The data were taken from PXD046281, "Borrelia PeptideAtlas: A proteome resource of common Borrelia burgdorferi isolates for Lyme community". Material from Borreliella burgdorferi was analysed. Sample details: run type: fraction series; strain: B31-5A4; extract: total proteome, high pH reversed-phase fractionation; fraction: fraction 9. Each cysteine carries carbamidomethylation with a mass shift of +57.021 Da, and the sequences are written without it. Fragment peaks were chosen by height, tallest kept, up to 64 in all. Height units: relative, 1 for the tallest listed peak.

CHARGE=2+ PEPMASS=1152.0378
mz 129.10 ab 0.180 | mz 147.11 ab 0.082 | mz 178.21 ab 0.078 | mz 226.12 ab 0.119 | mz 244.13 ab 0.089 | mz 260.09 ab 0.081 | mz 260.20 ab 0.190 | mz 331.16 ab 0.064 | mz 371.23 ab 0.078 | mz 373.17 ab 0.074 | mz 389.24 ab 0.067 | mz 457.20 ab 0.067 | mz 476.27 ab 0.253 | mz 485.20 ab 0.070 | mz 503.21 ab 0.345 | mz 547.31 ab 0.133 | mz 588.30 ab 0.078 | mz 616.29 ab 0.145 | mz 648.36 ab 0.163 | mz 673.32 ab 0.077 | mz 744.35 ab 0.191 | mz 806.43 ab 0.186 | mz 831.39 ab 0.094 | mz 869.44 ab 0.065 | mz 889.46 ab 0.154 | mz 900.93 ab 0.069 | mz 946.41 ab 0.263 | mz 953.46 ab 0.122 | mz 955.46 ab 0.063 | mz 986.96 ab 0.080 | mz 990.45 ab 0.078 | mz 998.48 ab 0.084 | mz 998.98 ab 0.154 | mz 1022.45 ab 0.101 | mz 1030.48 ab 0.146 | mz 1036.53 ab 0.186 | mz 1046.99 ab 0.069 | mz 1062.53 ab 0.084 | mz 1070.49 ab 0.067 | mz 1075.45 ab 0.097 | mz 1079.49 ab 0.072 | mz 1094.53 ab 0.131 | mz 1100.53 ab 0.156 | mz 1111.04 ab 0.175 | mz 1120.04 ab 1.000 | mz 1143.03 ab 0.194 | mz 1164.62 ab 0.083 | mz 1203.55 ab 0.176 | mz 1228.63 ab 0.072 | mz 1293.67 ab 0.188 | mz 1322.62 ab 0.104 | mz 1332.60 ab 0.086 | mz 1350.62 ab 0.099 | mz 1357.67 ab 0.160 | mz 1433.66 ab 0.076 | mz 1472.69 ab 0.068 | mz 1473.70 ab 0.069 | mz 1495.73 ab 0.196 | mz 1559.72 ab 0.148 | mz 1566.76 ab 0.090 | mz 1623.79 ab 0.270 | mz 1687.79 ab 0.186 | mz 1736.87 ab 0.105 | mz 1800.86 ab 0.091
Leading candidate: DKSGDLGASDEKFM[+15.9949]GTTASELK (prob. 0.99)
Cleavages seen: 19 of 21
Marked peaks: 129.10 y1-H2O, 147.11 y1, 226.12 b2-H2O, 244.13 b2, 260.09 int. SGD, 260.20 y2, 331.16 b3, 371.23 y3-H2O, 373.17 int. DEK, 389.24 y3, 476.27 y4, 485.20 b5-H2O, 503.21 b5, 547.31 y5, 588.30 a6, 616.29 b6, 648.36 y6, 673.32 b7, 744.35 b8, 806.43 y8, 831.39 b9, 889.46 y9-CH4SO, 900.93 y17^2+, 946.41 b10, 953.46 y9, 986.96 y19^2+, 998.48 y20-CH4SO^2+, 998.98 y20-CH4SO^2+ 13C, 1022.45 b20^2+, 1030.48 y20^2+, 1036.53 y10-CH4SO, 1062.53 y21-CH4SO^2+, 1075.45 b11, 1094.53 y21^2+, 1100.53 y10, 1120.04 parent-CH4SO^2+, 1143.03 parent-H2O^2+, 1164.62 y11-CH4SO, 1203.55 b12, 1228.63 y11, 1293.67 y12-CH4SO, 1322.62 a13, 1332.60 b13-H2O, 1350.62 b13, 1357.67 y12, 1433.66 b14-CH4SO, 1472.69 y13, 1473.70 y13 13C, 1495.73 y14-CH4SO, 1559.72 y14, 1566.76 y15-CH4SO, 1623.79 y16-CH4SO, 1687.79 y16, 1736.87 y17-CH4SO, 1800.86 y17